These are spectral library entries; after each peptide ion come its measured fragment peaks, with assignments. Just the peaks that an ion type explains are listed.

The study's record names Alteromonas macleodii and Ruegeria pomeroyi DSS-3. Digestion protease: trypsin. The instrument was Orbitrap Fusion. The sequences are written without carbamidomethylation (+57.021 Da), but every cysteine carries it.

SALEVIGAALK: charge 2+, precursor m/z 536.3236
157.133 13 int(AL-CO)
159.076 56 b2
171.112 4 int(IG)
185.128 11 int(AL)
185.165 7 int(VI-CO)
200.103 18 int(GAA)
201.123 9 int(EV-CO)
213.159 4 int(VI)
215.139 39 int(LE-CO)
229.117 7 int(EV)
242.150 9 int(IGA)
243.133 64 int(LE)
254.149 7 b3-H2O
260.196 23 y2
270.181 4 int(VIG)
272.160 38 b3
313.187 28 int(IGAA)
331.233 25 y3
341.218 5 int(VIGA)
342.202 16 int(LEV)
373.208 7 a4
383.192 7 b4-H2O
384.259 5 y4-H2O
401.202 27 b4
402.271 11 y4
459.293 68 y5
472.279 3 a5
500.271 5 b5
572.376 79 y6
671.443 100 y7
782.475 13 y8-H2O
800.486 78 y8
913.570 30 y9
How sure: very strong, 99%

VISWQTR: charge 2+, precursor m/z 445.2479
158.092 4 y1-NH3
159.091 6 immonium W
173.128 2 int(IS-CO)
175.119 16 y1
185.164 51 a2
201.123 6 int(IS)
213.159 10 b2
246.123 6 int(SW-CO)
259.140 2 y2-NH3
274.118 7 int(SW)
276.166 3 y2
387.196 4 y3-NH3
402.176 2 int(SWQ)
404.224 8 y3
590.304 12 y4
659.321 2 y5-H2O
660.313 2 y5-NH3
677.335 100 y5
790.419 11 y6
How sure: very strong, 99%

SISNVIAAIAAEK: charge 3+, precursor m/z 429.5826
173.128 100 a2
185.128 15 int(IA)
201.123 49 b2
202.082 45 int(SN)
214.119 11 int(NV)
256.165 16 int(IAA)
258.143 16 y2-H2O
276.156 18 y2
301.150 20 int(SNV)
327.201 22 int(NVI)
347.191 44 y3
402.198 15 b4
418.230 56 y4
501.266 48 b5
531.315 19 y5
602.349 25 y6
673.386 81 y7
How sure: very strong, 99%

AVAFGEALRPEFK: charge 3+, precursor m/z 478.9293
157.133 6 int(AL-CO)
159.076 6 int(GE-CO)
171.112 85 b2
177.102 7 int(FG-CO)
185.128 5 int(AL)
187.071 14 int(GE)
191.117 100 int(AF-CO)
201.086 4 int(EA)
205.097 12 int(FG)
219.112 33 int(AF)
227.102 7 int(PE)
242.149 13 b3
258.108 14 int(GEA)
276.134 17 int(AFG)
276.169 10 y2-H2O
294.181 47 y2
334.139 8 int(FGE)
341.228 5 int(ALR)
405.173 7 int(AFGE)
430.753 7 y7++
495.272 4 y8++
502.267 4 y4-H2O
520.276 20 y4
523.784 38 y9++
597.318 38 y10++
632.836 33 y11++
659.352 4 y5-NH3
676.375 17 y5
772.434 3 y6-NH3
789.461 22 y6
843.474 5 y7-NH3
860.497 42 y7
989.539 15 y8
1028.553 8 y9-H2O
1046.561 100 y9
How sure: very strong, 99%

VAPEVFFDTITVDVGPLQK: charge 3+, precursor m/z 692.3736
171.113 24 b2
257.161 18 y2-H2O
258.144 29 y2-NH3
268.166 18 b3
275.171 25 y2
316.151 24 int(TVD)
326.171 61 int(PEV)
339.202 18 int(PLQ)
397.205 15 b4
473.239 25 int(PEVF)
485.308 70 y4
542.330 100 y5
620.310 15 int(PEVFF)
641.398 52 y6
735.334 36 int(PEVFFD)
756.425 97 y7
855.493 37 y8
956.541 61 y9
How sure: very strong, 99%